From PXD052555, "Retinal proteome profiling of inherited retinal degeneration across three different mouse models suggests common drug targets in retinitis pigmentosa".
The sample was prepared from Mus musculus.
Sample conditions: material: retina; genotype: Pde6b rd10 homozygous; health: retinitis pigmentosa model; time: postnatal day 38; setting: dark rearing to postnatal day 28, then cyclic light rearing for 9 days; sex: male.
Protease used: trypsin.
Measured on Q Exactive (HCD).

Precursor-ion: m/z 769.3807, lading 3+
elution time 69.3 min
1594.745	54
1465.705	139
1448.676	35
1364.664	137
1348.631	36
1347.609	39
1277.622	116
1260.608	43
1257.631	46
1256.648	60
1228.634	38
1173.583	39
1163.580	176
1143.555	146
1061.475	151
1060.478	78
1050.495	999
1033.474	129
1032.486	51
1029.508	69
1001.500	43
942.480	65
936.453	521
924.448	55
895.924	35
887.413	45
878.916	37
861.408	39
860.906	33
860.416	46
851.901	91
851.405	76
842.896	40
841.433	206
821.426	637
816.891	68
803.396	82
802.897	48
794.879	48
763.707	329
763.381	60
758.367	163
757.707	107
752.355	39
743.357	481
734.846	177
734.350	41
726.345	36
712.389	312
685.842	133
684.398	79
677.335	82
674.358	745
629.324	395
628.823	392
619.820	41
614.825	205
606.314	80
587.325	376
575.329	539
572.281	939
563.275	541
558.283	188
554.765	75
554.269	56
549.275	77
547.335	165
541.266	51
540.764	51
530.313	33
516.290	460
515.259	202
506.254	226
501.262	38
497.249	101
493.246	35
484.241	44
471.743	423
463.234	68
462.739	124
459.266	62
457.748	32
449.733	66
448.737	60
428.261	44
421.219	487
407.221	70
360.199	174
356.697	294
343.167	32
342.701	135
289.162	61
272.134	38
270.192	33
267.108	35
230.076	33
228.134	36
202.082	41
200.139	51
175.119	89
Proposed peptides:
1. RLTGFHETSNINDFSAGVANR	0.99
Mods: none | Calculated mass: 2305.1200 Da | Precursor error: +0.1 ppm | Intensity explained: 83% | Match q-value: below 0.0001 | Organism: Mus musculus | Stretches of unproven order: R1-L2, T3-G4
Assigned peaks: 1050.495 -> y10, 572.281 -> b10 2+, 674.358 -> y7, 821.426 -> y8, 563.275 -> b10-H2O 2+, 575.329 -> b5, 936.453 -> y9, 421.219 -> b7 2+, 743.357 -> b13 2+, 516.290 -> y5, 471.743 -> b8 2+, 629.324 -> b11 2+ M+1, 628.823 -> b11 2+, 587.325 -> y6, 763.707 -> parent-NH3 3+, 712.389 -> b6, 356.697 -> b6 2+, 506.254 -> b9-H2O 2+, 841.433 -> b7, 515.259 -> b9 2+, 734.846 -> b13-NH3 2+, 1163.580 -> y11, 360.199 -> y3, 547.335 -> a5, 1143.555 -> b10, 1465.705 -> y14, 1364.664 -> y13, 685.842 -> b12 2+, 1033.474 -> y10-NH3, 462.739 -> b8-H2O 2+, 1277.622 -> y12, 851.901 -> b15-NH3 2+, 175.119 -> y1, 677.335 -> b12-NH3 2+, 684.398 -> a6, 851.405 -> b15-H2O 2+, 1029.508 -> b9, 463.234 -> b8-NH3 2+, 816.891 -> b14 2+, 942.480 -> b8, 459.266 -> y4, 289.162 -> y2, 763.381 -> parent-H2O 3+, 1256.648 -> b11, 1594.745 -> y15, 1032.486 -> y10-H2O, 200.139 -> internal NI-CO, 860.416 -> b15 2+, 887.413 -> b16-NH3 2+, 428.261 -> b4, 619.820 -> b11-H2O 2+, 202.082 -> internal SN, 734.350 -> b13-H2O 2+, 272.134 -> y2-NH3, 228.134 -> internal NI, 1448.676 -> y14-NH3, 267.108 -> internal HE, 895.924 -> b16 2+, 270.192 -> b2, 230.076 -> internal ND